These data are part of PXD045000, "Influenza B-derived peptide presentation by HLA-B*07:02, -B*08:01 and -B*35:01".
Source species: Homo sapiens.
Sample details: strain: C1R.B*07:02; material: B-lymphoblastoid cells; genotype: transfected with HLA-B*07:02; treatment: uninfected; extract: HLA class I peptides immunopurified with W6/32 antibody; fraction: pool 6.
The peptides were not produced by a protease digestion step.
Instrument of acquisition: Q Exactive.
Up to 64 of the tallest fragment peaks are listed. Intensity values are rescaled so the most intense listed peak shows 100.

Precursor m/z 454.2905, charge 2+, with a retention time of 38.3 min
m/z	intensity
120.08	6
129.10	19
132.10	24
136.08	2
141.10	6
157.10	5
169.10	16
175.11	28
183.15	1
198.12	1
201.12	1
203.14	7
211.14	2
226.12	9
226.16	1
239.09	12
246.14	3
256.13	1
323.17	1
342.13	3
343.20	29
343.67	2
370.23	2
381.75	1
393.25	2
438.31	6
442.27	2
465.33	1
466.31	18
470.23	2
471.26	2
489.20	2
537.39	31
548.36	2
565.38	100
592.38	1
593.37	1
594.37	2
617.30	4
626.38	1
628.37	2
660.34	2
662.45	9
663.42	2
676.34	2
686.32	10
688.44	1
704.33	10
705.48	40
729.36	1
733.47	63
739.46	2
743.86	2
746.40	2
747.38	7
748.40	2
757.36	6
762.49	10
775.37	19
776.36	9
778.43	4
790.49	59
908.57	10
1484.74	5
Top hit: RPIVVPAGV
ID confidence: very strong, 99%
Formula: C42H74N12O10 | Theoretical neutral mass: 906.5651 Da | Explained intensity: 68% | Cleavages seen: 5 of 8 | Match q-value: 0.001 | Protein's organism: Homo sapiens | Precursor neutral mass: 906.566 Da | Order not shown by the fragments: R1-V4
Annotation: 565.38 is b5, 733.47 is b7, 790.49 is b8, 705.48 is a7, 537.39 is a5, 343.20 is y4, 175.11 is y2, 466.31 is b4, 169.10 is int(PA), 762.49 is a8, 226.12 is int(PAG), 662.45 is b6, 141.10 is int(PA-CO), 157.10 is y2-H2O, 246.14 is y3, 211.14 is int(PI), 442.27 is y5, 548.36 is b5-NH3, 183.15 is int(PI-CO)